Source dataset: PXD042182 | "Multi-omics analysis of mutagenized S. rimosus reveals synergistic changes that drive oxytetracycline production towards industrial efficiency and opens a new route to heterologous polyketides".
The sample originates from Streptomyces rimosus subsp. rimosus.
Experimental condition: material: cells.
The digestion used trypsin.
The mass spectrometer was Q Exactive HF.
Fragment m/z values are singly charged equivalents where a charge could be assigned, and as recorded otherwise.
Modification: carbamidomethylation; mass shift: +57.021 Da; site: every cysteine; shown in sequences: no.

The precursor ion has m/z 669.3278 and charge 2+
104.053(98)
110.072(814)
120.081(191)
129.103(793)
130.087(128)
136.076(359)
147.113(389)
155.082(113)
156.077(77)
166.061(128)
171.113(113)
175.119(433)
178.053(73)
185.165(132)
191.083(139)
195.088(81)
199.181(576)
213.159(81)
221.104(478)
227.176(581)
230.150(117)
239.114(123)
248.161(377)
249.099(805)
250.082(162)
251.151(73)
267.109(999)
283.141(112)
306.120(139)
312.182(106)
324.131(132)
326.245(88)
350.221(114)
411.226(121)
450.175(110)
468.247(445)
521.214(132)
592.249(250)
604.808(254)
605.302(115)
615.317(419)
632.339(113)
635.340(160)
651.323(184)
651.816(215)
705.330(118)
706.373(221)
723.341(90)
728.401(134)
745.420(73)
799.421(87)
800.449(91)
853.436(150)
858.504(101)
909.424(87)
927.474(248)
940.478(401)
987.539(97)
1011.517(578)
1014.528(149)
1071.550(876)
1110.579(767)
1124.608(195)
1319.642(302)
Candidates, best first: {"EHGSGAALFGYTK": 0.99}
Chemical formula: C60H88N16O19
Bonds covered: 9 of 12
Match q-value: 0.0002
Source protein: Formaldehyde dismutase (fdm1, A0ABY3YVS7)
Residues whose order the peaks leave open: S4-A7
Fragment assignments:
mz,ion
147.113,y1
248.161,y2
411.226,y3
468.247,y4
615.317,y5
728.401,y6
1014.528,y10
1071.550,y11
604.808,y12(2+)
267.109,b2
324.131,b3
723.341,b8
129.103,y1-H2O
130.087,y1-NH3
230.150,y2-H2O
249.099,b2-H2O
306.120,b3-H2O
450.175,b5-H2O
521.214,b6-H2O
592.249,b7-H2O
705.330,b8-H2O
909.424,b10-H2O
239.114,a2
195.088,internal HG
110.072,imm H
120.081,imm F
136.076,imm Y